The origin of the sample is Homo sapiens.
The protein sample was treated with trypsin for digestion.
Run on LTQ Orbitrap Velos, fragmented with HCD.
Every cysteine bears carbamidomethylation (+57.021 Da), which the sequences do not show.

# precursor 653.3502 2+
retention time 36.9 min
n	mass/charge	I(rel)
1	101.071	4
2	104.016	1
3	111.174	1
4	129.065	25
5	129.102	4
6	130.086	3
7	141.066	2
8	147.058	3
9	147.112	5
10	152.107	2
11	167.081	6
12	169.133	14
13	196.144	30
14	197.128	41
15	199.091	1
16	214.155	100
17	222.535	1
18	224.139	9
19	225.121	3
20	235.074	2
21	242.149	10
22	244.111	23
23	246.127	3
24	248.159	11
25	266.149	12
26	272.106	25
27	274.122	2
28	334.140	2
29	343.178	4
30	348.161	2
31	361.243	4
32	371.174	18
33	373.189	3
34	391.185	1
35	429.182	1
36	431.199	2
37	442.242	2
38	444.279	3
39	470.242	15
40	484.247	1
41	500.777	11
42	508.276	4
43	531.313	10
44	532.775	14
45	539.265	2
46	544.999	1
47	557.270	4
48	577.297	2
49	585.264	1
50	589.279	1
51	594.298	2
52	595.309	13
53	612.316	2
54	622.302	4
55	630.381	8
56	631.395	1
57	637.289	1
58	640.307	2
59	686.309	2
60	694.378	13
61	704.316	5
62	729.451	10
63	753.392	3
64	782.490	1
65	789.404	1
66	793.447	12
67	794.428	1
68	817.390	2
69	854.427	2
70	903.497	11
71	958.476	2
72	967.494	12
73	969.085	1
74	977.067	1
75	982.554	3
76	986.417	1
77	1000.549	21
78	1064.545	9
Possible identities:
1) QIPCIVSM(ox)LTK 99%
Calculated monoisotopic mass: 1304.6832 Da | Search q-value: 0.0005 | Observed mass: 1304.686 Da
Annotation: 214.155 [a2], 1000.549 [y9-CH4SO], 371.174 [internal IPC], 470.242 [internal PCIV], 532.775 [y9++], 694.378 [y6], 595.309 [y5], 967.494 [y8], 500.777 [y9-CH4SO++], 903.497 [y8-CH4SO], 248.159 [y2], 242.149 [b2], 531.313 [y5-CH4SO], 224.139 [b2-H2O], 1064.545 [y9], 630.381 [y6-CH4SO], 147.112 [y1], 508.276 [y4], 361.243 [y3], 557.270 [internal PCIVS], 101.071 [a1], 129.102 [y1-H2O], 373.189 [internal CIV], 130.086 [y1-NH3], 444.279 [y4-CH4SO], 225.121 [b2-NH3], 594.298 [b5-H2O], 334.140 [internal VSM(ox)], 612.316 [b5], 577.297 [y5-H2O], 484.247 [y8++]